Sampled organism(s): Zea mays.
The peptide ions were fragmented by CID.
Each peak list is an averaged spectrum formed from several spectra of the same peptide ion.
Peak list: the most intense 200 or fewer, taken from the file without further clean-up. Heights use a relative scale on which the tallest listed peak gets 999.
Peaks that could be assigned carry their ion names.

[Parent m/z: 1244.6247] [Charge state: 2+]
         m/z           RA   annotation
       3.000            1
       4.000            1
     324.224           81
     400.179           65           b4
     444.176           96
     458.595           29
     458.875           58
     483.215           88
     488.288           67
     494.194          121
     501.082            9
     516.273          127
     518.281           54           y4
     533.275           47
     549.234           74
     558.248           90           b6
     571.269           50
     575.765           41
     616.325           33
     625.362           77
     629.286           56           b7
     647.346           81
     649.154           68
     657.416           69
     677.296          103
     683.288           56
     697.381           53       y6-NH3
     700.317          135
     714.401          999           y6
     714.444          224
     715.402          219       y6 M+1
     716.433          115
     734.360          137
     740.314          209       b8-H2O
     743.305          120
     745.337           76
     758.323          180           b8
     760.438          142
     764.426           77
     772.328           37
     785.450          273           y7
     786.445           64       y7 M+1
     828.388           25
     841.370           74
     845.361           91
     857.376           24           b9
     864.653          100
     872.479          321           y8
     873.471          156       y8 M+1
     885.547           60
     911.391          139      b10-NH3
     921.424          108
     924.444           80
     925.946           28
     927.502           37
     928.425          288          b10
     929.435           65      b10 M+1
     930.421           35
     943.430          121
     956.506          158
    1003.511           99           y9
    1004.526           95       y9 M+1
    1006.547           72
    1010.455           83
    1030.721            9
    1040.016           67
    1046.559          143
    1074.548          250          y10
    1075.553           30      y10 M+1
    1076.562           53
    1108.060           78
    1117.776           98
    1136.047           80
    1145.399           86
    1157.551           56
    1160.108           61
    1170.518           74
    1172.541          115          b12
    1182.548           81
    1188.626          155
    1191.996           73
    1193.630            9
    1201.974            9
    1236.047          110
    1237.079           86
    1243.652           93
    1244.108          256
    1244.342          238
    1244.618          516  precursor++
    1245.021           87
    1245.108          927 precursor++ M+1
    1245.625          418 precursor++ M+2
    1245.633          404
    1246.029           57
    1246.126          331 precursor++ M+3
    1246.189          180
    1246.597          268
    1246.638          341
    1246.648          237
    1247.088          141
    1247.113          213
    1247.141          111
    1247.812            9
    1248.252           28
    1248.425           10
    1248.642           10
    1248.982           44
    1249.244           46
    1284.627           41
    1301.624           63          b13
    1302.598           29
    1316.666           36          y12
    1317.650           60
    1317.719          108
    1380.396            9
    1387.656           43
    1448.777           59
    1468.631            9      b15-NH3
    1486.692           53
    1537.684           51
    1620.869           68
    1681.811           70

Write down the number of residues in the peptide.
Length: 24 residues.

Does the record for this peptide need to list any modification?
Negative.

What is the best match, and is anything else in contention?
- AAEQSAAEVALMEIAMSAPVTEIR, firm

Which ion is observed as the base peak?
Identity of m/z 714.401: y6 - the last 6 residues (PVTEIR), charge 1+.

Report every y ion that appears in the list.
y4, y6, y7, y8, y9, y10 and y12.

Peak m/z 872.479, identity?
The ion at m/z 872.479 is y8, corresponding to the last 8 residues (SAPVTEIR), charge 1+.